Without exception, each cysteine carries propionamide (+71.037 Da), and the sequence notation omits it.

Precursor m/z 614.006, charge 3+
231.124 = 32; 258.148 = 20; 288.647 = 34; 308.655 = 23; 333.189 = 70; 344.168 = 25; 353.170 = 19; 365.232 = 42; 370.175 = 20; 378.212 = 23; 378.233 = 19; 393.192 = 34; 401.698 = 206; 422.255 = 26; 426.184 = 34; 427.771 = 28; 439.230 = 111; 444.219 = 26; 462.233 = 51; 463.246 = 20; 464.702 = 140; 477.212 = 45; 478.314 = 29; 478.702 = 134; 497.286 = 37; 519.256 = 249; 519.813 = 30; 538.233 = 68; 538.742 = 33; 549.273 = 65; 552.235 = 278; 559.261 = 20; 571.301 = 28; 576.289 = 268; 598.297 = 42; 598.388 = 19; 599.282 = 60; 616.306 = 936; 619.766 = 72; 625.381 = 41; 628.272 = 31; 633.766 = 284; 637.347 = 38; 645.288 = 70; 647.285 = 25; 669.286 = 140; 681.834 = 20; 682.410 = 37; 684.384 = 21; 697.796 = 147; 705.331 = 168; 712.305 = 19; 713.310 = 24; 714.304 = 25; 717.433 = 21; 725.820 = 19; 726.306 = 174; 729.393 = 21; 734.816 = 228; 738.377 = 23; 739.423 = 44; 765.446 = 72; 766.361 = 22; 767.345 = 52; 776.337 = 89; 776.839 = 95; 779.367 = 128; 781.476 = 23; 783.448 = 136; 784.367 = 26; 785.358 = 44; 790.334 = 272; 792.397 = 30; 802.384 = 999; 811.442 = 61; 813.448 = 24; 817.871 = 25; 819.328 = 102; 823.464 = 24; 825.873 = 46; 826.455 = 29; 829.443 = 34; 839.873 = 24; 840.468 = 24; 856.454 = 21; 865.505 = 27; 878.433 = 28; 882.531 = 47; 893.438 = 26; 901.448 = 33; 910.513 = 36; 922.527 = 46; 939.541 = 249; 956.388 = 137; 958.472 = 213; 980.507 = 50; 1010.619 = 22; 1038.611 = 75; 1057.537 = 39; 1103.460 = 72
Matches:
1. KHVLFGTVGVPEHTYR	99%
Monoisotopic mass: 1838.9792 Da | Explained intensity: 39% | Protein match: Thy-1 membrane glycoprotein (THY1, P04216) | Residues: 60-75 | Protein's organism: Homo sapiens | Neutral mass: 1838.996 Da
Labelled peaks:
y(4)²⁺ 288.647
b(6)-NH3²⁺ 333.189
y(5)-H2O²⁺ 344.168
y(5)²⁺ 353.170
b(3) 365.232
y(6)²⁺ 401.698
y(3) 439.230
b(4) 478.314
HVLF internal 497.286
b(10)²⁺ 519.813
y(4)-NH3 559.261
y(15)³⁺ 571.301
y(4) 576.289
b(5) 625.381
PEHTY internal 628.272
y(12)²⁺ 681.834
b(6) 682.410
y(5) 705.331
y(13)-H2O²⁺ 729.393
y(13)²⁺ 738.377
b(7)-H2O 765.446
b(7) 783.448
y(6)-H2O 784.367
y(6)-NH3 785.358
y(6) 802.384
y(15)²⁺ 856.454
b(8)-NH3 865.505
b(8) 882.531
y(7) 901.448
b(9)-NH3 922.527
b(9) 939.541
y(8) 958.472
a(10) 1010.619
b(10) 1038.611
y(9) 1057.537

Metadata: The sample was sourced from Homo sapiens. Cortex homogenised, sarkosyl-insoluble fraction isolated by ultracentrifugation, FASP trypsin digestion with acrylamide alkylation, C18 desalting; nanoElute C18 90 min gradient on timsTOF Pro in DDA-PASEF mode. Conditions of this sample: material: cerebral cortex; clinical group: Alzheimer disease; extract: sarkosyl-insoluble fraction. The protein sample was treated with trypsin for digestion. Measurements were performed with timsTOF Pro as the instrument.